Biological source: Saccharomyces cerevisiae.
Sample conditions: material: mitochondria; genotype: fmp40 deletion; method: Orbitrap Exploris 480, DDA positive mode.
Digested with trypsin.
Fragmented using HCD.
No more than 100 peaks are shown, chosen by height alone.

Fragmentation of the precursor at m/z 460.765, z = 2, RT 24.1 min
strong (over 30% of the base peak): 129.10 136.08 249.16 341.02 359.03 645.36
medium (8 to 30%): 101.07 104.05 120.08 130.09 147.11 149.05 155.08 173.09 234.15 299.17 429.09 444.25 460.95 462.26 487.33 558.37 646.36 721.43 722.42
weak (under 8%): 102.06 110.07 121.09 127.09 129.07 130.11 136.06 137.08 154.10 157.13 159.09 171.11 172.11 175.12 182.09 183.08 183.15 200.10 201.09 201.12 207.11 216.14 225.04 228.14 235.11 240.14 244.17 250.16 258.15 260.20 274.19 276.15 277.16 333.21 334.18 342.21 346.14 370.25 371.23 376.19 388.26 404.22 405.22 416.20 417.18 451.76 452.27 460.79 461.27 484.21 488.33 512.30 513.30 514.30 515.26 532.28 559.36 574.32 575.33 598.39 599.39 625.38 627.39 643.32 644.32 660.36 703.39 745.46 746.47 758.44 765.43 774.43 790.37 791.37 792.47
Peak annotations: 147.11 = y1 +K, 260.20 = y2 +L, 388.26 = y3 +Q, 487.33 = y4 +V, 244.17 = y4 2+, 558.37 = y5 +A, 721.43 = y6 +Y, 792.47 = y7 +A, 200.10 = b2 +QA, 129.10 = y1-H2O, 130.09 = y1-NH3, 371.23 = y3-NH3, 182.09 = b2-H2O, 183.08 = b2-NH3, 346.14 = b3-NH3, 416.20 = b4-H2O, 417.18 = b4-NH3, 515.26 = b5-H2O, 643.32 = b6-H2O, 101.07 = a1, 172.11 = a2, 451.76 = parent-H2O 2+, 299.17 = AVQ internal, 334.18 = YAV internal, 405.22 = AYAV internal, 136.08 = immonium Y, 130.11 = y1-H2O isotope, 137.08 = immonium Y isotope, 452.27 = parent-H2O 2+ isotope, 488.33 = y4 isotope, 644.32 = b6-H2O isotope
Matches:
1. QAYAVQLK (confidence 99%)
Modifications: none | Calculated monoisotopic mass: 919.5127 Da | Matched intensity: 37% | Bond coverage: 7 of 7 | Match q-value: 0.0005 | Source protein: Protein TOM71 (TOM71, P38825) | Location: 124-131 | Species: Saccharomyces cerevisiae